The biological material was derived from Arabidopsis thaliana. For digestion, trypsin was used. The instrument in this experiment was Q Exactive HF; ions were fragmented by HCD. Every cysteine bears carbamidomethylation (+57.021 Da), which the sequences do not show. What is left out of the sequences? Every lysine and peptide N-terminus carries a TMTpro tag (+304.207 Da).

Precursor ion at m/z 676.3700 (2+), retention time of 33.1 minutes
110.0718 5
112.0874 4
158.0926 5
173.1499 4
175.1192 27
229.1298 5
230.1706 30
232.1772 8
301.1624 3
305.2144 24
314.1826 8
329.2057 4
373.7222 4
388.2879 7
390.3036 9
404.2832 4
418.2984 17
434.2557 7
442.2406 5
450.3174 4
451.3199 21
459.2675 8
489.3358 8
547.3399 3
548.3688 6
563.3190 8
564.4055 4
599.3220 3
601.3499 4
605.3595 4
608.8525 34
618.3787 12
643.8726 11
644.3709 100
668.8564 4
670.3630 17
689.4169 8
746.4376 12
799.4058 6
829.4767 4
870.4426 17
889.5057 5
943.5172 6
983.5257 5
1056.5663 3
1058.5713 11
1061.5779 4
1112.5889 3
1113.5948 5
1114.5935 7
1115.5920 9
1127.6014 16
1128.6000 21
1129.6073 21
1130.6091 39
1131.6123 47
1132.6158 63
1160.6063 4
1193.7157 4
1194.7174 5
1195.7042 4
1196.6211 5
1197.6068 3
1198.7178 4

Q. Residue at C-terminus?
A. R, that is, arginine.

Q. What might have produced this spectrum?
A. LAEAGM(+15.99)NVAR - 99%

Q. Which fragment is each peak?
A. {"y1 +R": 175.1192, "y4 +NVA": 459.2675, "b1 +L": 418.2984, "b2 +A": 489.3358, "b3 +E": 618.3787, "b4 +A": 689.4169, "b5 +G": 746.4376, "y1-NH3": 158.0926, "y2-NH3": 229.1298, "y4-NH3": 442.2406, "y6-CH4SO": 599.3220, "y7-CH4SO": 670.3630, "y8-CH4SO": 799.4058, "y9-CH4SO": 870.4426, "b6-CH4SO": 829.4767, "b7-CH4SO": 943.5172, "a1": 390.3036, "parent-CH4SO²⁺": 644.3709, "imm. R-NH3": 112.0874, "whole tag": 305.2144}

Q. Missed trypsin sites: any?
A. The peptide contains none.

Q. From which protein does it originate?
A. Plastidial pyruvate kinase 2 (PKP2, Q9FLW9), residues 131 to 140 (not unique: other genes encoding it, 2).

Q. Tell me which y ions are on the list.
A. y1 and y4.